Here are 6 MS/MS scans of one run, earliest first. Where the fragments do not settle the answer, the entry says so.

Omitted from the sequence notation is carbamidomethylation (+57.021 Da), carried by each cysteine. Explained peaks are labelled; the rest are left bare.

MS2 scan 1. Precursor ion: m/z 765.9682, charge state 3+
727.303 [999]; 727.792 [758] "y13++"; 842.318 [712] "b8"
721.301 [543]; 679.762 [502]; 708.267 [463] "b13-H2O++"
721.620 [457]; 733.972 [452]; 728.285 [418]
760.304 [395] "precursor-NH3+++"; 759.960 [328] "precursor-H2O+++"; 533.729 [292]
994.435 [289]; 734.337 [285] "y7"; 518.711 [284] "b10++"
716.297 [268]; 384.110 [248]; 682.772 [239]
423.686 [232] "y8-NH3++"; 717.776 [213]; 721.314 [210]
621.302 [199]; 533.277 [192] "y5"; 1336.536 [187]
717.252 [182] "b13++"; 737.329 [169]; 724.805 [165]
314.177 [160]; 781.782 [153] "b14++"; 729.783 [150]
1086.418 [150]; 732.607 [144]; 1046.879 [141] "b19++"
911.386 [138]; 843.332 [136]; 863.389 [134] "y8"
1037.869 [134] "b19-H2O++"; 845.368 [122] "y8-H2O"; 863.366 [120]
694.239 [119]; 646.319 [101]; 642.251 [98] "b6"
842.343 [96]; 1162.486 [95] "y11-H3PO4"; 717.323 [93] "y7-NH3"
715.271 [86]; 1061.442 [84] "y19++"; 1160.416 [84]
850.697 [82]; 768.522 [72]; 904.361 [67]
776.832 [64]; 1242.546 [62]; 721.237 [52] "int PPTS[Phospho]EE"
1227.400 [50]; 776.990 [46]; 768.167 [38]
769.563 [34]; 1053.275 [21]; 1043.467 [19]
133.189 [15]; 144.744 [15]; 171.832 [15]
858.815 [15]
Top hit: SSTDNHEAPPTS[Phospho]EENSSNQGK (70%); else SSTDNHEAPPT[Phospho]SEENSSNQGK (20%)
Positional isomers that this scan does not fully resolve.
From protein: Mucin-like protein 3 (MUCL3, Q3MIW9) | Neutral mass: 2294.883 Da

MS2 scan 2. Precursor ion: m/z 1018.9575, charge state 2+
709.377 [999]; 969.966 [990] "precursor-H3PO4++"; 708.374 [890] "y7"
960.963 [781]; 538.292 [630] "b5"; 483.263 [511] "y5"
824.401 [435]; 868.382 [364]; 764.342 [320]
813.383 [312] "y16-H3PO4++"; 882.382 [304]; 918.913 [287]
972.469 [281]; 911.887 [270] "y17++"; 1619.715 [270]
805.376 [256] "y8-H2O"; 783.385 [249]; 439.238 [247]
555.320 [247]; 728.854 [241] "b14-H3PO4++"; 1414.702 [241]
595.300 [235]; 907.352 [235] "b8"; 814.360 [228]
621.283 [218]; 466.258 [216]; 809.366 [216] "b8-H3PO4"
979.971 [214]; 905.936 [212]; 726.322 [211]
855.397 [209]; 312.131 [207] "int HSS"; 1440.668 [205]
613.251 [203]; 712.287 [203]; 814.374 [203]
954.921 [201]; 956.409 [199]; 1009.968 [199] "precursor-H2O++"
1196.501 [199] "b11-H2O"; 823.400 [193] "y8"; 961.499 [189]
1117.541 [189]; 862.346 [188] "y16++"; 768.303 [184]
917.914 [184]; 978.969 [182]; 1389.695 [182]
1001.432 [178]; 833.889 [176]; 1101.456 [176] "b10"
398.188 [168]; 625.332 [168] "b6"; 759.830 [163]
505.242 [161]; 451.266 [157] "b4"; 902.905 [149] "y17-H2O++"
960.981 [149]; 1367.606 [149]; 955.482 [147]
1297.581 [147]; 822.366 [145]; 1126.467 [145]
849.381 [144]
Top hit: TLVHSSS[Phospho]DGHIDPQHAAGK (65%); else TLVHSS[Phospho]SDGHIDPQHAAGK (30%)
Positional isomers that this scan does not fully resolve.
From protein: TGF-beta-activated kinase 1 and MAP3K7-binding protein 3 (TAB3, Q8N5C8) | Neutral mass: 2035.900 Da

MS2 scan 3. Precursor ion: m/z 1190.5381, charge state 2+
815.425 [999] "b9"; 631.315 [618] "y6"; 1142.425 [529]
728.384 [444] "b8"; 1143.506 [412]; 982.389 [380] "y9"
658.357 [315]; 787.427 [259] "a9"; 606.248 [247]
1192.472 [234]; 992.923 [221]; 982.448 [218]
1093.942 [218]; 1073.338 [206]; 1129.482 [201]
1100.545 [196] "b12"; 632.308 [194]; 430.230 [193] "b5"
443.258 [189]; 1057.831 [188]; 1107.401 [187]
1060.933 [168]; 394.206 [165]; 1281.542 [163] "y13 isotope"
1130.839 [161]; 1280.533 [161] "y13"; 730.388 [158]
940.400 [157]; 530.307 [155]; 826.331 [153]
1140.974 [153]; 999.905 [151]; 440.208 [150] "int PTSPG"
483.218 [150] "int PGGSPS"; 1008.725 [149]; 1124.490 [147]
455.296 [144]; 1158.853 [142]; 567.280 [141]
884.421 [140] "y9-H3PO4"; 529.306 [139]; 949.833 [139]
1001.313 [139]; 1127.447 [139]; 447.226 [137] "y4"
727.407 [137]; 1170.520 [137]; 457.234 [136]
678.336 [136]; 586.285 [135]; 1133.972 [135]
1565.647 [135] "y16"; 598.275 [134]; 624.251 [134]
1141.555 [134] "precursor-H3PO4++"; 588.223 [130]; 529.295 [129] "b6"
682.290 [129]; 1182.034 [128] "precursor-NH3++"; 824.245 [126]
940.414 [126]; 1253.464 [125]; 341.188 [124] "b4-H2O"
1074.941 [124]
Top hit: ALSSAVQASPTSPGGSPSS[Phospho]PSSGQR (80%); else ALSSAVQASPTSPGGSPS[Phospho]SPSSGQR (10%)
Positional isomers that this scan does not fully resolve.
From protein: Histone-lysine N-methyltransferase 2A (KMT2A, Q03164) | Neutral mass: 2379.062 Da

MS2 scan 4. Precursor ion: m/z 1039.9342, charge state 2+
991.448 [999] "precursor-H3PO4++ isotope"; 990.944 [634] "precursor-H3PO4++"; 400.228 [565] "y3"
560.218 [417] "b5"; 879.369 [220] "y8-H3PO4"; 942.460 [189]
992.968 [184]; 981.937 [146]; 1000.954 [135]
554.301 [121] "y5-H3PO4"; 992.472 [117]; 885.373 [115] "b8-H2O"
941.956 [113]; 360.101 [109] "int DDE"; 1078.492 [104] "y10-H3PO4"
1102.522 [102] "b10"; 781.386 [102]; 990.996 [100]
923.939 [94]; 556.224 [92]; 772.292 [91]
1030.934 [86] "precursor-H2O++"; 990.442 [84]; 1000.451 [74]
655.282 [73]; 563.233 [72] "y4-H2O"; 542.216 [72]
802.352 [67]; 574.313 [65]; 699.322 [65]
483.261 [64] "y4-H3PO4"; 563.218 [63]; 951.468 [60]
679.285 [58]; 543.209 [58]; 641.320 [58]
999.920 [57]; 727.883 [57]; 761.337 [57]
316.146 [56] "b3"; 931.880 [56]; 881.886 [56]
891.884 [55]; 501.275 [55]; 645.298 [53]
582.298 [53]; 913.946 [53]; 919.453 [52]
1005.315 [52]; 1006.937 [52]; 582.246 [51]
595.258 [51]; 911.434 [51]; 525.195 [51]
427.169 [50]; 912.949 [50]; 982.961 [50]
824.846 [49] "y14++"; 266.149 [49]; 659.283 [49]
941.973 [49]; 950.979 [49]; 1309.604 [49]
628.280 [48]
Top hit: SIDDEITEAKS[Phospho]GTAT[Phospho]PQR (65%); else SIDDEITEAKSGT[Phospho]AT[Phospho]PQR (20%); else other (15%)
Positional isomers that this scan does not fully resolve.
From protein: 5'-AMP-activated protein kinase catalytic subunit alpha-1 (PRKAA1, Q13131) | Neutral mass: 2077.854 Da

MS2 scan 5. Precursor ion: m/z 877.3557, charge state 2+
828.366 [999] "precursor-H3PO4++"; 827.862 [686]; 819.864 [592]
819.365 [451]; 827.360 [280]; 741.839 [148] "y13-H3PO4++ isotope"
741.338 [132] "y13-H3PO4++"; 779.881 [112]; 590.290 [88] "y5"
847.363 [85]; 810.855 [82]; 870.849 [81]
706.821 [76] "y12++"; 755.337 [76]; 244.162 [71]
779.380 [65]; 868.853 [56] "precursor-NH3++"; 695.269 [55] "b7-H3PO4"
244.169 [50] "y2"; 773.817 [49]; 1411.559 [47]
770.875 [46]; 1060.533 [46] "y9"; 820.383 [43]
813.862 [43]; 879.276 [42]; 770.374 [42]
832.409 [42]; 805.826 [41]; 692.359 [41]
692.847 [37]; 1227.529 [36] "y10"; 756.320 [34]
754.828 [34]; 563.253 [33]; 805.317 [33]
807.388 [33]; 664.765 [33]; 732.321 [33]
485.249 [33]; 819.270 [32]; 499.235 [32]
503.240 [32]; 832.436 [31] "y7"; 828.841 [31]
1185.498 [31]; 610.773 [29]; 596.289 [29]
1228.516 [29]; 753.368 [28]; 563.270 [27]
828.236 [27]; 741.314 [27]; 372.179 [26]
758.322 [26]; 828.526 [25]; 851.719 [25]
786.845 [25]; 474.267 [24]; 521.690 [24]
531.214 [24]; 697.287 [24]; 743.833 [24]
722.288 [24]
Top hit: SSS[Phospho]KGS[Phospho]VEEIMSQPK (70%); else S[Phospho]SSKGS[Phospho]VEEIMSQPK (25%)
Positional isomers that this scan does not fully resolve.
From protein: Testis-expressed protein 2 (TEX2, Q8IWB9) | Neutral mass: 1752.697 Da

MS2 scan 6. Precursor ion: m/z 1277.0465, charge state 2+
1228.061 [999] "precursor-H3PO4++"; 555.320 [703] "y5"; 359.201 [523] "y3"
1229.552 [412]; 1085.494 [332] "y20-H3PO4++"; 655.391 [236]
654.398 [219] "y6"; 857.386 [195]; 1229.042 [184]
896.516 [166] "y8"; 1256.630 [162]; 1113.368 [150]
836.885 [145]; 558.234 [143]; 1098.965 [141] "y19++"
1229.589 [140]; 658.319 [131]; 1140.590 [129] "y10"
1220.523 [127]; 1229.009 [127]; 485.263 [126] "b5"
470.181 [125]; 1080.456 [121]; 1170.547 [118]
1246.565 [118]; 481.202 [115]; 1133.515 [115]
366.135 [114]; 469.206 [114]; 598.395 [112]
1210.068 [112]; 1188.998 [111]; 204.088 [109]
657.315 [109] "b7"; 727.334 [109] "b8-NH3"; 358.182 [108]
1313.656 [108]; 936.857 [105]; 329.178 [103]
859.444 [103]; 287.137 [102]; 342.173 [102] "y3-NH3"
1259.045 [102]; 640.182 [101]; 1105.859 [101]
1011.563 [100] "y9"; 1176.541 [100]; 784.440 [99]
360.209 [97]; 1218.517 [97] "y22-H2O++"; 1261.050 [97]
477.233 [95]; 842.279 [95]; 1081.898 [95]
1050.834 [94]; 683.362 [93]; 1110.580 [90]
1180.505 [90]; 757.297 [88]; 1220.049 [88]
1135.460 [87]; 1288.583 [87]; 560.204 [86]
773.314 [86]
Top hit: VADAKGDSES[Phospho]EEDEDLEVPVPSR (45%); else VADAKGDS[Phospho]ESEEDEDLEVPVPSR (45%)
Positional isomers that this scan does not fully resolve.
From protein: cAMP-dependent protein kinase type II-alpha regulatory subunit (PRKAR2A, P13861) | Neutral mass: 2552.078 Da

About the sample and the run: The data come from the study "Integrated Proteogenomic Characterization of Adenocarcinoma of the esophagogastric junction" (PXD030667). This one is from Homo sapiens. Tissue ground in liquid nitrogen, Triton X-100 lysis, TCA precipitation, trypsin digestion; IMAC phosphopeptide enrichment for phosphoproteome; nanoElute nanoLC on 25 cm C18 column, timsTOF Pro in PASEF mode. Protease used: trypsin.